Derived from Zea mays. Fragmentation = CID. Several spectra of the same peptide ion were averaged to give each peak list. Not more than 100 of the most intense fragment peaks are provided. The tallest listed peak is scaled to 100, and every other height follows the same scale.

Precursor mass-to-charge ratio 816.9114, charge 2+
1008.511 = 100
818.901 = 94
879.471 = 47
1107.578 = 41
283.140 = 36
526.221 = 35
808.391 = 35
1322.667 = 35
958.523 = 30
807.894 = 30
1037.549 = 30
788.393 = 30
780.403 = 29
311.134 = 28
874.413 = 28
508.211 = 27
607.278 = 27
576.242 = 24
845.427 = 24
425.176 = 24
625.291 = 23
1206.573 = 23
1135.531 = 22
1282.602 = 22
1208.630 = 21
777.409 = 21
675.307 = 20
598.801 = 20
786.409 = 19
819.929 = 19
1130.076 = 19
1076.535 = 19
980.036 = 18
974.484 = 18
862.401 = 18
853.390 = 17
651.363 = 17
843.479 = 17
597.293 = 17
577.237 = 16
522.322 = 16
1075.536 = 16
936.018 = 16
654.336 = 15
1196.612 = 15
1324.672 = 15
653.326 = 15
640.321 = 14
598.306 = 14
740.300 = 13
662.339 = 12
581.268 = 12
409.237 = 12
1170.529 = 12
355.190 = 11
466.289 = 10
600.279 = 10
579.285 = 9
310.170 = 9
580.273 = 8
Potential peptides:
1) YFNTVEVEELVYK, 99%
Modified residues: none
Share of listed intensity explained: 46%
Peaks accounted for:
310.170 y2
409.237 y3
522.322 y4
651.363 y5
780.403 y6
879.471 y7
1008.511 y8
1107.578 y9
1208.630 y10
1322.667 y11
311.134 b2
425.176 b3
526.221 b4
625.291 b5
853.390 b7
653.326 y11-17(2+)
508.211 b4-18
607.278 b5-18
283.140 a2
597.293 a5
807.894 precursor-18(2+)
808.391 precursor-17(2+)